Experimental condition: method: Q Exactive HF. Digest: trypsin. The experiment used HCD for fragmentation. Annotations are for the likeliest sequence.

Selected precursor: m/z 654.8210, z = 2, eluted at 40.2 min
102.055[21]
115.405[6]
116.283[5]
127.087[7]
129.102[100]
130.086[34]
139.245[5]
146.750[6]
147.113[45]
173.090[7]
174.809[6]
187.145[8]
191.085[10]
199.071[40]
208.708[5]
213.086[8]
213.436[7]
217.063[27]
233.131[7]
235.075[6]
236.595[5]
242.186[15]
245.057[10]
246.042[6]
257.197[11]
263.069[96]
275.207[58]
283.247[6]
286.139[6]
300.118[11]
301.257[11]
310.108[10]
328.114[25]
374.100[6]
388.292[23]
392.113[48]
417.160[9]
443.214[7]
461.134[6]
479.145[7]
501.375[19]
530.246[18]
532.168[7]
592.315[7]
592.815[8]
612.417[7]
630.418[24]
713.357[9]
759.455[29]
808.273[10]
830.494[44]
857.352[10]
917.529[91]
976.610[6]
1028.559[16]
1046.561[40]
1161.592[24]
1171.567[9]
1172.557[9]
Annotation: 102.055: imm. E, 129.102: y1-H2O+, 130.086: y1-NH3+, 147.113: y1+, 199.071: b2-CH4SO+, 235.075: a2+, 242.186: internal-LK, 245.057: b2-H2O+, 257.197: y2-H2O+, 263.069: b2+, 275.207: y2+, 328.114: b3-CH4SO+, 374.100: b3-H2O+, 388.292: y3+, 392.113: b3+, 417.160: internal-ESAE, 443.214: internal-AEEL, 461.134: b4-H2O+, 479.145: b4+, 501.375: y4+, 532.168: b5-H2O+, 612.417: y5-H2O+, 630.418: y5+, 759.455: y6+, 808.273: b7+, 830.494: y7+, 857.352: b8-CH4SO+, 917.529: y8+, 1028.559: y9-H2O+, 1046.561: y9+, 1161.592: y10+
Suggested sequence: M[Oxidation]DESAEELLKK
Match confidence: very strong
Other candidates: -
PTMs: oxidation on M1
Chemical formula: C54H93N13O22S
Calculated monoisotopic mass: 1307.6279 Da
Error: -0.3 ppm
Intensity explained: 79%
Cleavages seen: 10 of 10
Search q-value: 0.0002
Source protein: ATP synthase subunit alpha, chloroplastic (atpA, A0A891ZMQ0)
Residues: 482-492